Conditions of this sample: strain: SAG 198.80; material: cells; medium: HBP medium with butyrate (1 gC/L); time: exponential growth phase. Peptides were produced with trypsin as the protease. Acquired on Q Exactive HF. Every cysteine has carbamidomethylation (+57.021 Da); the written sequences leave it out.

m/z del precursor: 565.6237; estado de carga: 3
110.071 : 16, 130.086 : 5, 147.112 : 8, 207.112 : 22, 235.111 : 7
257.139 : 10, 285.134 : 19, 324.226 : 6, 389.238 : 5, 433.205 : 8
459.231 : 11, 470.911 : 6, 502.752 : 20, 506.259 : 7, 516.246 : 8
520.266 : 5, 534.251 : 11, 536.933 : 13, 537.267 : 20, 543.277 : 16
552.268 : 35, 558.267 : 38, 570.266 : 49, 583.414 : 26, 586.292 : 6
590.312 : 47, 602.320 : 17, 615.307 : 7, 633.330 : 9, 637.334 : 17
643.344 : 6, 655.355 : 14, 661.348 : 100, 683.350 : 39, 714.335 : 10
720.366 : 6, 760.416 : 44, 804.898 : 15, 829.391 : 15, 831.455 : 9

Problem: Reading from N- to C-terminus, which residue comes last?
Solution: Lysine, K.

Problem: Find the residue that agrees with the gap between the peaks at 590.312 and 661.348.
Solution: Observed 71.036, residue mass 71.037, matched to alanine (A).

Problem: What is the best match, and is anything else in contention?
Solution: SFEGLVSGSAVASNLEK
Reliability: 0.99
Also possible: none

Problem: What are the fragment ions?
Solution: 130.086 y1-NH3, 147.112 y1, 207.112 a2, 389.238 y3, 506.259 a5, 516.246 b5-H2O, 534.251 b5, 590.312 y5, 615.307 b6-H2O, 643.344 y6-H2O, 661.348 y6, 760.416 y7, 831.455 y8

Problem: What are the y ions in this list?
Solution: y1, y3, y5, y6, y7 and y8.

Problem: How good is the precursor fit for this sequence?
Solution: Error -1.8 ppm vs. calculated m/z 565.6247.

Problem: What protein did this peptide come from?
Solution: Phosphate acetyltransferase (PPAR00522_LOCUS16379, A0A7S0VCB8, Polytomella parva), residues 225 to 241.